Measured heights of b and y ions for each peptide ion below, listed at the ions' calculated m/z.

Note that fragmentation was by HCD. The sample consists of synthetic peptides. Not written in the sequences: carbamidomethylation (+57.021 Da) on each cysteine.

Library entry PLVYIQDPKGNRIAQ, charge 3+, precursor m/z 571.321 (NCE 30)
147.076 0.280 "y1"
211.144 0.580 "b2"
218.114 0.030 "y2"
310.213 0.190 "b3"
393.733 0.060 "y7++"
442.259 1.000 "y8++"
473.276 0.120 "b4"
487.299 0.010 "y4"
499.773 0.030 "y9++"
563.802 0.080 "y10++"
586.360 0.040 "b5"
601.342 0.040 "y5"
620.344 0.260 "y11++"
658.363 0.270 "y6"
701.875 0.690 "y12++"
714.419 0.030 "b6"
751.410 0.970 "y13++"
786.458 0.070 "y7"
807.952 0.350 "y14++"
829.445 0.140 "b7"
883.511 0.350 "y8"
998.538 0.080 "y9"
1126.596 0.060 "y10"
1239.680 0.020 "y11"

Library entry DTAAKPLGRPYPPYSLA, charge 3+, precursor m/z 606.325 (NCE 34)
203.139 0.270 "y2"
217.082 0.120 "b2"
244.129 0.020 "b5++"
288.119 0.300 "b3"
290.171 0.030 "y3"
359.156 0.280 "b4"
455.759 0.040 "b9++"
487.251 0.020 "b5"
504.285 0.030 "b10++"
550.287 0.010 "y5"
584.304 0.020 "b6"
585.817 1.000 "b11++"
634.343 0.160 "b12++"
647.340 0.030 "y6"
682.870 0.050 "b13++"
697.388 0.010 "b7"
754.409 0.010 "b8"
764.401 0.190 "b14++"
807.917 0.220 "b15++"
910.510 0.020 "b9"
1170.627 0.050 "b11"

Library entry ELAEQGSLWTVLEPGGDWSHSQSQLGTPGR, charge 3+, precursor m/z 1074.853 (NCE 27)
243.134 0.080 "b2"
314.171 0.080 "b3"
329.193 0.100 "y3"
487.262 0.070 "y5"
600.346 0.060 "y6"
728.405 0.050 "y7"
883.914 1.000 "y17++"
948.435 0.140 "y18++"
1004.977 0.290 "y19++"
1030.528 0.070 "y10"
1054.511 0.160 "y20++"
1105.035 0.240 "y21++"
1198.075 0.260 "y22++"
1254.619 0.120 "y12"
1298.133 0.080 "y24++"
1326.644 0.130 "y25++"
1390.673 0.070 "y26++"
1766.820 0.130 "y17"

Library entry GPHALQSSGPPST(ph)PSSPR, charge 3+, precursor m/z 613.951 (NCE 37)
155.081 0.220 "b2"
175.119 0.200 "y1"
272.172 0.220 "y2"
292.140 0.130 "b3"
359.204 0.110 "y3"
363.178 0.190 "b4"
446.236 0.100 "y4"
476.262 0.170 "b5"
503.224 0.140 "y9++"
543.289 1.000 "y5"
604.320 0.160 "b6"
778.384 0.080 "b8"
835.406 0.520 "b9"
908.387 0.290 "y8"

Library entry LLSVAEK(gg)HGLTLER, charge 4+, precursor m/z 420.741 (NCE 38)
175.119 0.330 "y1"
227.175 0.090 "b2"
304.162 0.130 "y2"
314.207 0.020 "b3"
413.233 0.310 "y7++"
417.246 0.140 "y3"
485.263 0.020 "y12+++"
518.293 0.300 "y4"
534.301 0.170 "y8++"
598.823 0.050 "y9++"
631.377 0.130 "y5"
634.341 0.260 "y10++"
683.875 0.040 "y11++"
688.399 1.000 "y6"
727.392 0.040 "y12++"
825.458 0.810 "y7"
1067.596 0.090 "y8"
1196.638 0.020 "y9"
1267.675 0.020 "y10"